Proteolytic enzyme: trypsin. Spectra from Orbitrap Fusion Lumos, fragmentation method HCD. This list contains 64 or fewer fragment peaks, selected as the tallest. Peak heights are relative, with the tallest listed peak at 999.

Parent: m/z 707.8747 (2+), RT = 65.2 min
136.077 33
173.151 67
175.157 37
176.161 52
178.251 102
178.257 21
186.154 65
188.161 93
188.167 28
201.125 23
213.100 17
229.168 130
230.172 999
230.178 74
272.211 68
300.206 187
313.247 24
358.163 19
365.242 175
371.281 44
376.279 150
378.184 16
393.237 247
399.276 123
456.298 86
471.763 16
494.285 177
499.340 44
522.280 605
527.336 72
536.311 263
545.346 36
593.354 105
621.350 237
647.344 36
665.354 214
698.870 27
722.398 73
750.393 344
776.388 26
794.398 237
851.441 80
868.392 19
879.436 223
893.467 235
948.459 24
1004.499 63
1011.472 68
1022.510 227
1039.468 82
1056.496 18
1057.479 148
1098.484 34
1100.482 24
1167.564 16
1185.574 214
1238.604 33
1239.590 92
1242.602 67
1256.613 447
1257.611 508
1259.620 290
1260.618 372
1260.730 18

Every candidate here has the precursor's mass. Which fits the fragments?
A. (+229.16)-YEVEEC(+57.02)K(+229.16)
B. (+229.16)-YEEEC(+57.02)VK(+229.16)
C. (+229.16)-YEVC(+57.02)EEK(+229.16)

Choice A, (+229.16)-YEVEEC(+57.02)K(+229.16).

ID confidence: confident
Identified fragments: 230.172 is tag ion, 522.280 is b2, 750.393 is b4, 536.311 is y2, 393.237 is b1, 794.398 is y4, 621.350 is b3, 893.467 is y5, 1022.510 is y6, 879.436 is b5, 665.354 is y3, 494.285 is a2, 365.242 is a1, 376.279 is y1, 593.354 is a3, 1039.468 is b6, 851.441 is a5, 722.398 is a4, 1011.472 is a6, 1004.499 is y6-H2O, 647.344 is y3-H2O, 136.077 is Imm-Y, 698.870 is prec-H2O(2+), 776.388 is y4-H2O, 358.163 is internal EVE